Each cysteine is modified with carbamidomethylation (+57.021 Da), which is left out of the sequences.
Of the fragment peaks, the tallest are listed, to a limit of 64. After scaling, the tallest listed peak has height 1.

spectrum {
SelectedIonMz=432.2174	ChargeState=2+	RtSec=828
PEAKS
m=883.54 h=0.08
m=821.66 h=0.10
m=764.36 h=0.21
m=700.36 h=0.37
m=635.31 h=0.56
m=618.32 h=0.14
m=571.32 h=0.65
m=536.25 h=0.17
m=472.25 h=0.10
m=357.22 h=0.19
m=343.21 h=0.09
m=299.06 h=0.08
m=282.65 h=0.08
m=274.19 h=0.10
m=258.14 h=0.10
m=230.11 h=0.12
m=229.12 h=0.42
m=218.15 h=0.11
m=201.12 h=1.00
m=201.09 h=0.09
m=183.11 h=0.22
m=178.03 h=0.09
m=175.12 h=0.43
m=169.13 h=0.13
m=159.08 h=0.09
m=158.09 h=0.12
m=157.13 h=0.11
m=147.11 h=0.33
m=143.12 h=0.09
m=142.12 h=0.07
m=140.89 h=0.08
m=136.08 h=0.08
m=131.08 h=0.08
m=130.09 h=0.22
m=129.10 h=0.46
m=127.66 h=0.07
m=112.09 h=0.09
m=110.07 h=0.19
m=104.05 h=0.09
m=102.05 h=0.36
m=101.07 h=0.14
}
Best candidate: VEVDM[Oxidation]VR (0.99)
Formula: C35H62N10O13S
Error: -1.9 ppm
Cleavages seen: 5 of 6
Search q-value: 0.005
Source protein: GPI-anchor transamidase component PIGS (PIGS, Q96S52)
Residues: 378-384
Stretches of unproven order: D4-M5
Peak labels: 102.05 -> immonium E, 104.05 -> immonium M, 112.09 -> immonium R-NH3, 158.09 -> y1-NH3+, 175.12 -> y1+, 201.12 -> a2+, 229.12 -> b2+, 274.19 -> y2+, 357.22 -> y3-CH4SO+, 472.25 -> y4-CH4SO+, 536.25 -> y4+, 571.32 -> y5-CH4SO+, 635.31 -> y5+, 700.36 -> y6-CH4SO+, 764.36 -> y6+

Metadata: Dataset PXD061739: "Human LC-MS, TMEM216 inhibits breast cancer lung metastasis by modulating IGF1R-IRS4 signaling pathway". Sample: Homo sapiens. Sample conditions: strain: 293FT; material: cells; genotype: Flag-TMEM216 expression; treatment: Flag pull-down, bait TMEM216; extract: anti-Flag affinity eluate, SDS-PAGE gel band. The enzyme used for digestion was trypsin. Setup: Q Exactive, HCD.